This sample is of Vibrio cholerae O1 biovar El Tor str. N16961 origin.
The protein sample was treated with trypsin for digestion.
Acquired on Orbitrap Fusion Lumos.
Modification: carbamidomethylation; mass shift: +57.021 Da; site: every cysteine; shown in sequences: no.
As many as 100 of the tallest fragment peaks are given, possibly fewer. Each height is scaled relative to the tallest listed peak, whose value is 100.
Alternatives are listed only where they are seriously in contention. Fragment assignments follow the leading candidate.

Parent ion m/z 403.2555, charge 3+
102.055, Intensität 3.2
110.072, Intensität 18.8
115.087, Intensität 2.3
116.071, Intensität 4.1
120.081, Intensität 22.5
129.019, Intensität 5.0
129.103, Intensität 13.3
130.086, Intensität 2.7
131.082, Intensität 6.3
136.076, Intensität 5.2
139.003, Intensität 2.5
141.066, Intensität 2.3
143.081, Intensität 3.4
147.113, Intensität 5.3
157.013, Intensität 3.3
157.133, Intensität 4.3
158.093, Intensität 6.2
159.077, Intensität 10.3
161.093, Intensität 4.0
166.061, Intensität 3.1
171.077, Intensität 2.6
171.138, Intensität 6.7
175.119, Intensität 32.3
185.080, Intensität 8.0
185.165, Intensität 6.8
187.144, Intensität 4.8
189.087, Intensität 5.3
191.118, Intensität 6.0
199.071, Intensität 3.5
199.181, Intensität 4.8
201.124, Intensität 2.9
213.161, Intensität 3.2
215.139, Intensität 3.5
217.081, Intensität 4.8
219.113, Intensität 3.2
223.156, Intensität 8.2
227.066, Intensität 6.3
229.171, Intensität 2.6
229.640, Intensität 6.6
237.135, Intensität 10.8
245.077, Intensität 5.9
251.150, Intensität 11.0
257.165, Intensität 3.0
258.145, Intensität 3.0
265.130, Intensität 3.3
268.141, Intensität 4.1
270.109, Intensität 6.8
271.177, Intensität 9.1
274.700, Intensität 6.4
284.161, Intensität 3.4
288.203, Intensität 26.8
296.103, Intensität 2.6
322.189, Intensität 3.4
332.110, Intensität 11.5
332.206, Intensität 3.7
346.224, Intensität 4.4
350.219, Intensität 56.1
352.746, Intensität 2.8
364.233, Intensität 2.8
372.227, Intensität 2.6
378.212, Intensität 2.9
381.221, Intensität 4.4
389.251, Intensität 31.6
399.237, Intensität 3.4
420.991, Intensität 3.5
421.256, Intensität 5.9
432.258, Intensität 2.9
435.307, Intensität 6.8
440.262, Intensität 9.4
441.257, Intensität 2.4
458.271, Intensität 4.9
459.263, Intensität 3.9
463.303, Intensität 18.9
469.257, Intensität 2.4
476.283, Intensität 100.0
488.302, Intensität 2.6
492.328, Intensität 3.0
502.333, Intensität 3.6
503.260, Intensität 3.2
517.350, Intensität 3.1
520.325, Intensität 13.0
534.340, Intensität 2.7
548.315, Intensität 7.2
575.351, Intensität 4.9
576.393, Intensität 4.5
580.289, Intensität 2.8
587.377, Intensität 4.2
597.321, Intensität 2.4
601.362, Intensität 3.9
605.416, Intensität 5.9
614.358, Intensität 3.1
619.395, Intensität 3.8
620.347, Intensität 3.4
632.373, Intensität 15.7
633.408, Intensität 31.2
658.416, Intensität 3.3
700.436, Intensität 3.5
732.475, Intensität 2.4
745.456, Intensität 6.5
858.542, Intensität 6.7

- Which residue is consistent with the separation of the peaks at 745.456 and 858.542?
  The two peaks differ by 113.086; this matches leucine or isoleucine (L/I), residue mass 113.084.

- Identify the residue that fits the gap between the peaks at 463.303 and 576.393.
  The observed gap, 113.090, agrees with the residue mass of leucine or isoleucine (L/I), 113.084.

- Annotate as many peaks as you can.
  y1+ +R = 175.119 | y2+ +L = 288.203 | y3+ +T = 389.251 | y4+ +S = 476.283 | y5+ +V = 575.351 | y6+ +G = 632.373 | y7+ +L = 745.456 | y8+ +L = 858.542 | b2+ +IV = 213.161 | b3+ +H = 350.219 | b4+ +L = 463.303 | b5+ +L = 576.393 | b6+ +G = 633.408 | b7+ +V = 732.475 | y1-NH3+ = 158.093 | y2-NH3+ = 271.177 | y3-NH3+ = 372.227 | y4-H2O+ = 458.271 | y4-H2O++ = 229.640 | y6-H2O+ = 614.358 | b3-H2O+ = 332.206 | a2+ = 185.165 | a4+ = 435.307 | a6+ = 605.416 | int. ST-CO = 161.093 | int. ST-H2O = 171.077 | int. TL-CO = 187.144 | int. ST = 189.087 | int. TL = 215.139 | int. HL-CO = 223.156 | int. VH = 237.135 | int. HL = 251.150 | int. HLL = 364.233 | int. HLLG = 421.256 | imm H = 110.072

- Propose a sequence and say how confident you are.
  IVHLLGVSTLR - 99%

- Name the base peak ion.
  Assignment for m/z 476.283: y4+, i.e. the last 4 residues (STLR), charge 1+.

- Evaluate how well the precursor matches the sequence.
  Error in ppm: -0.1 (calculated m/z 403.2556).

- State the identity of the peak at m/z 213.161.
  For m/z 213.161, the assignment is b2+: the first 2 residues (IV), charge 1+.